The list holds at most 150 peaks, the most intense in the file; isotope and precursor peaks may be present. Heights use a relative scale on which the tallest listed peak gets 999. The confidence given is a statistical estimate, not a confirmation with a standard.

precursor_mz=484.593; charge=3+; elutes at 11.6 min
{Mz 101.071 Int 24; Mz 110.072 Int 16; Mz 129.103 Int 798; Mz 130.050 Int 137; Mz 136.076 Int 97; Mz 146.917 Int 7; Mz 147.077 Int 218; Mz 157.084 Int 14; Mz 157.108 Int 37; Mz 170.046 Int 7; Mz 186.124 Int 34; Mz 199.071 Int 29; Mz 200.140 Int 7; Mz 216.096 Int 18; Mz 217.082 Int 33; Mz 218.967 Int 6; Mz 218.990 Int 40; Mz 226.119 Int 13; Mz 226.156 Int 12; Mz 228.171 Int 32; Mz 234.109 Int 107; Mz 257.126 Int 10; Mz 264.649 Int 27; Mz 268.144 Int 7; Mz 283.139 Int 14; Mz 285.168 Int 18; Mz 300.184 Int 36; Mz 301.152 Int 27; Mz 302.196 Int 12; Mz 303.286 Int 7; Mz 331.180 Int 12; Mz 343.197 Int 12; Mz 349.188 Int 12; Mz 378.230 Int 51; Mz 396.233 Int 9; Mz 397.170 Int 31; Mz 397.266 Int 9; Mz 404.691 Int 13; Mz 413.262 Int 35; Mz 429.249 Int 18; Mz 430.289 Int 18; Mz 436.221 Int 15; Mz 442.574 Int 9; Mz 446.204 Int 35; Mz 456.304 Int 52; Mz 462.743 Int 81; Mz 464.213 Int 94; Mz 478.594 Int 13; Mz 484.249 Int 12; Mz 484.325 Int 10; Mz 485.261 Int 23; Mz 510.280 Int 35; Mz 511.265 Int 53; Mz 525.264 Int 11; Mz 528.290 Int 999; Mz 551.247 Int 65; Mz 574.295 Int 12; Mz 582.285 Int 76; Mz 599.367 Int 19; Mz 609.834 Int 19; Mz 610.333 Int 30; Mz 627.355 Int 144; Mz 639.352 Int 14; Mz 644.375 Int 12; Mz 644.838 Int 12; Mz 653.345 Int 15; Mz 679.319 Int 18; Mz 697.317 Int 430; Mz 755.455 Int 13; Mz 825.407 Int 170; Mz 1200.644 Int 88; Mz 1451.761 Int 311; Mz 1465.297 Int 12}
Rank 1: RQKDVKDGKYSQ [very high, 99%]
Mods: none
Chemical formula: C61H102N20O21
Calculated mass: 1450.7528 Da
Intensity explained: 73%
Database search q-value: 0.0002
Source protein: Small ribosomal subunit protein uS13 (RPS18, P62269)
Precursor neutral mass: 1450.757 Da
Order not shown by the fragments: R1-Q2
Explained peaks:
ion	m/z
immonium Q	101.071
y1-17	130.050
immonium Y	136.076
y1	147.077
internal-GK	186.124
y2-18	216.096
y2-17	217.082
internal-VK	228.171
y2	234.109
b4^2	264.649
b2-17	268.144
y5-17^2	283.139
b2	285.168
internal-KDG	301.152
internal-KDV	343.197
internal-GKY	349.188
b6^2	378.230
b3-17	396.233
y3	397.170
y7-17^2	404.691
b3	413.262
internal-KDGK	429.249
internal-GKYS	436.221
y8^2	462.743
internal-DGKY	464.213
p-18^3	478.594
b4-18	510.280
b4-17	511.265
y4	525.264
b4	528.290
y5	582.285
a5	599.367
b10^2	609.834
b5-17	610.333
b5	627.355
b11-17^2	644.838
b11^2	653.345
y6	697.317
b6	755.455
y7	825.407
b10-18	1200.644
p	1451.761

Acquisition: Sampled organism(s): Homo sapiens. The sample: extract: MHC class I immunoprecipitated peptides. Was there a digestion step? No, the peptides were measured without protease treatment. Spectra were acquired on orbitrap.